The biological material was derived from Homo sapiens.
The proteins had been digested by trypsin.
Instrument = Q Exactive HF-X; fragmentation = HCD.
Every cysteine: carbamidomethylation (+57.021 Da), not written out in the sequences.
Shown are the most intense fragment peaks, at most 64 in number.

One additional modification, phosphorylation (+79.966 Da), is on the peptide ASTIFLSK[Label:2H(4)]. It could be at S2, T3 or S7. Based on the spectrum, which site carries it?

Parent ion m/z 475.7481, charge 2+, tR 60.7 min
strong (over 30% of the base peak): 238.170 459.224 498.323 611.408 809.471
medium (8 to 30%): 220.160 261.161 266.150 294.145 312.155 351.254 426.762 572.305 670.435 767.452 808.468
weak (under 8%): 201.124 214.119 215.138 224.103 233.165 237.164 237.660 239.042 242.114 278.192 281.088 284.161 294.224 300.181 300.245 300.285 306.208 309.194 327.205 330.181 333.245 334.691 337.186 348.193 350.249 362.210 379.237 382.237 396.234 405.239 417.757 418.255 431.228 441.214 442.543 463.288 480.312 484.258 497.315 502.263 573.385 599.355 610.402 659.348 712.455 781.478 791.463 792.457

The modified site is S2, giving AS[Phospho]TIFLSK[Label:2H(4)]. Take b2 at 239.042 and y6 at 712.455: this evidence fits S2 and not T3. The evidence from y2 at 238.170, y4 at 498.323 and y5 at 611.408 fits S2 and not S7.

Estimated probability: 0.99
Marked peaks:
mz,ion
220.160,y2-H2O
238.170,y2
239.042,b2
242.114,b3-H3PO4
306.208,y5++
330.181,FLS-H2O internal
333.245,y3-H2O
348.193,FLS internal
351.254,y3
362.210,TIF internal
426.762,parent-H3PO4++
431.228,y7-H2O++
480.312,y4-H2O
498.323,y4
502.263,b5-H3PO4
611.408,y5
712.455,y6
781.478,y7-H3PO4